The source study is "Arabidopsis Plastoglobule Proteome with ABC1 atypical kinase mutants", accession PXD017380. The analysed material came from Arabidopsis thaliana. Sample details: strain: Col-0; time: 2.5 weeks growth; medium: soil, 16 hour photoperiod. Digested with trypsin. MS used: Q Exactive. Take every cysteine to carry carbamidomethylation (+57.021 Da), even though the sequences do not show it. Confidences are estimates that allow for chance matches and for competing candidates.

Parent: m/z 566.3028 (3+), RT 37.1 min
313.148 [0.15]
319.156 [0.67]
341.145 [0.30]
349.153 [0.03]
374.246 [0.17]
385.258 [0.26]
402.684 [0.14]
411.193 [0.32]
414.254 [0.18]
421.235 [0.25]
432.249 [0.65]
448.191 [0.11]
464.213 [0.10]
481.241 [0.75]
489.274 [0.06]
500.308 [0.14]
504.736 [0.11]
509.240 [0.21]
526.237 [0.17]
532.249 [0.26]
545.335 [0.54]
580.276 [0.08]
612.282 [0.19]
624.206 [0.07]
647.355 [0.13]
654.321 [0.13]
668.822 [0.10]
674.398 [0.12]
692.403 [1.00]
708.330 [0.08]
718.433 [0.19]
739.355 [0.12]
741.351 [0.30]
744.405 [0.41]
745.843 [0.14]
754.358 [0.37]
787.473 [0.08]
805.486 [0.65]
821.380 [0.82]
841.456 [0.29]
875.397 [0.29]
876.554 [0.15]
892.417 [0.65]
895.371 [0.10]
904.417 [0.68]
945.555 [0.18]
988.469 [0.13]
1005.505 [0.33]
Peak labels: 319.156 is y3 +N[Deamidated]GK, 432.249 is y4 +L, 545.335 is y5 +L, 692.403 is y6 +F, 805.486 is y7 +L, 313.148 is b3 +NPT, 481.241 is b5 +PA, 821.380 is b8 +PNE, 892.417 is b9 +A, 1005.505 is b10 +L, 464.213 is b5-NH3, 875.397 is b9-NH3, 988.469 is b10-NH3, 341.145 is int(PNE), 374.246 is int(LFL), 489.274 is int(FLLN[Deamidated]), 509.240 is int(PAPNE), 580.276 is int(PAPNEA)
Matches: {"NPTPAPNEALFLLN[Deamidated]GK": 0.65}
Observed mass: 1695.887 Da